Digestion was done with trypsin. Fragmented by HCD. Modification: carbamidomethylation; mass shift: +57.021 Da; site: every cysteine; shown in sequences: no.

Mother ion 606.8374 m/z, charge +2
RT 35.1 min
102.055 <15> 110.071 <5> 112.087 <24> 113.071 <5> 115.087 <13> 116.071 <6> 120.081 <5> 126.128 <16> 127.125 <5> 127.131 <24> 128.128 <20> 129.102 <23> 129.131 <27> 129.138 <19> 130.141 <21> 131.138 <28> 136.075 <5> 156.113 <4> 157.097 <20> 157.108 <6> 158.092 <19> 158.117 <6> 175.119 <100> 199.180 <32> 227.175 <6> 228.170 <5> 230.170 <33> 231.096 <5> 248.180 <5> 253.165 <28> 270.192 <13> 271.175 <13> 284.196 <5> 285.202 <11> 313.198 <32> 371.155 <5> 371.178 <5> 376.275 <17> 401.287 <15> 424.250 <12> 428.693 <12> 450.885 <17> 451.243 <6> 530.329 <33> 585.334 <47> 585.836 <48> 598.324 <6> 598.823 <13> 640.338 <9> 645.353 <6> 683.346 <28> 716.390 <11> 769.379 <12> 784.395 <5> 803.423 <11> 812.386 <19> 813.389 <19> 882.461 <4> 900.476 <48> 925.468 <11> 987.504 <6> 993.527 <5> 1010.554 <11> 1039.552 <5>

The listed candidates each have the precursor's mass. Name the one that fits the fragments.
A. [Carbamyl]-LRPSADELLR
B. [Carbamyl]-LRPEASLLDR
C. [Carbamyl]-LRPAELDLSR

Choice A, [Carbamyl]-LRPSADELLR.

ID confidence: secure
Annotation: 175.12 [y1 +R], 401.29 [y3 +LL], 530.33 [y4 +E], 645.35 [y5 +D], 716.39 [y6 +A], 803.42 [y7 +S], 900.48 [y8 +P], 157.10 [b1 +[Carbamyl]-L], 313.20 [b2 +R], 683.35 [b6], 812.39 [b7 +E], 925.47 [b8 +L], 157.11 [y1-H2O], 158.09 [y1-NH3], 270.19 [y2-H2O], 271.18 [y2-NH3], 882.46 [y8-H2O], 1039.55 [y9-NH3], 129.10 [a1], 285.20 [a2], 784.40 [a7], 598.32 [p-NH3^2+], 371.16 [int PSAD], 102.06 [imm(E)], 112.09 [imm(R-NH3)], 813.39 [b7 13C]